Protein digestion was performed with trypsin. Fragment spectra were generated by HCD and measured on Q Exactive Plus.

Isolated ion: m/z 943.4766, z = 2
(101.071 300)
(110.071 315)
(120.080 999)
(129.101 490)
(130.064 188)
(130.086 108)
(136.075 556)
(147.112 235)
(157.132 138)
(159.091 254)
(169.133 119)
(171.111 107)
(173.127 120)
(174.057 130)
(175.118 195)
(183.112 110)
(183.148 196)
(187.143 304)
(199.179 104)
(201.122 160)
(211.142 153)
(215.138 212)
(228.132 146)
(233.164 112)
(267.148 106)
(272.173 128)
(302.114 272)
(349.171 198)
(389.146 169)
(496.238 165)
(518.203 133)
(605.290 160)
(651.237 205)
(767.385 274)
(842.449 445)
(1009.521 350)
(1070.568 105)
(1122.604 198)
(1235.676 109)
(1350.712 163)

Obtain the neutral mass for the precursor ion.
The m/z less the proton mass (1.00728), all multiplied by 2, is 1884.939 Da.

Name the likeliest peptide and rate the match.
(+42.01)-MQSFDLIK(+114.04)SALFSDK
Conf.: very strong, 99%

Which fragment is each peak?
147.112  y1 +K
349.171  y3 +SD
496.238  y4 +F
767.385  y7 +SAL
1009.521  y8 +K(+114.04)
1122.604  y9 +I
1235.676  y10 +L
1350.712  y11 +D
174.057  b1 +(+42.01)-M
302.114  b2 +Q
389.146  b3 +S
651.237  b5 +FD
129.101  y1-18
130.086  y1-17
518.203  b4-18
101.071  Q immonium
120.080  F immonium

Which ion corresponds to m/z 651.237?
The peak at m/z 651.237 belongs to b5, i.e. the first 5 residues (MQSFD), charge 1+.